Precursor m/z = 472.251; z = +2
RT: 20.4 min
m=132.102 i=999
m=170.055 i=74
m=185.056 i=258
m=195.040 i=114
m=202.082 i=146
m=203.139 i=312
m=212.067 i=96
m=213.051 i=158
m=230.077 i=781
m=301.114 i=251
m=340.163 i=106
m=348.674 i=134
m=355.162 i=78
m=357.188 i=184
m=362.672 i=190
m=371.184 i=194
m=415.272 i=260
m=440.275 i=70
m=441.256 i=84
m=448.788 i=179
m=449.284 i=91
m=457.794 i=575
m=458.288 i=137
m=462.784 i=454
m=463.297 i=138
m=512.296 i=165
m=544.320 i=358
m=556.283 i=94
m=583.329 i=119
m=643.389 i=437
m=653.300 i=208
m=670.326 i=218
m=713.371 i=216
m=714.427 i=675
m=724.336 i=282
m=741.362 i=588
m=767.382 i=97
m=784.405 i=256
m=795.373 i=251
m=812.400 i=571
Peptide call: DNAVRNAAL [confident, 99%]
Mods: none
Molecular formula: C38H66N14O14
Share of listed intensity explained: 69%
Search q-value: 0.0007
Observed mass: 942.487 Da
Ion assignments:
m=132.102 i=999 (y1)
m=170.055 i=74 (unassigned)
m=185.056 i=258 (unassigned)
m=195.040 i=114 (unassigned)
m=202.082 i=146 (a2)
m=203.139 i=312 (y2)
m=212.067 i=96 (b2-H2O)
m=213.051 i=158 (b2-NH3)
m=230.077 i=781 (b2)
m=301.114 i=251 (b3)
m=340.163 i=106 (unassigned)
m=348.674 i=134 (unassigned)
m=355.162 i=78 (unassigned)
m=357.188 i=184 (unassigned)
m=362.672 i=190 (b7-NH3 2+)
m=371.184 i=194 (b7 2+)
m=415.272 i=260 (unassigned)
m=440.275 i=70 (unassigned)
m=441.256 i=84 (int NAVR)
m=448.788 i=179 (unassigned)
m=449.284 i=91 (unassigned)
m=457.794 i=575 (unassigned)
m=458.288 i=137 (unassigned)
m=462.784 i=454 (unassigned)
m=463.297 i=138 (unassigned)
m=512.296 i=165 (unassigned)
m=544.320 i=358 (y5)
m=556.283 i=94 (b5)
m=583.329 i=119 (unassigned)
m=643.389 i=437 (y6)
m=653.300 i=208 (b6-NH3)
m=670.326 i=218 (b6)
m=713.371 i=216 (a7)
m=714.427 i=675 (y7)
m=724.336 i=282 (b7-NH3)
m=741.362 i=588 (b7)
m=767.382 i=97 (unassigned)
m=784.405 i=256 (a8)
m=795.373 i=251 (b8-NH3)
m=812.400 i=571 (b8)

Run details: The sample comes from Homo sapiens. Sample details: strain: LP-1; material: cell line MHC class I immunopeptides; extract: 50% acetonitrile C18 elution. Was there a digestion step? No, the peptides were measured without protease treatment. Spectra were recorded on Q Exactive using HCD fragmentation.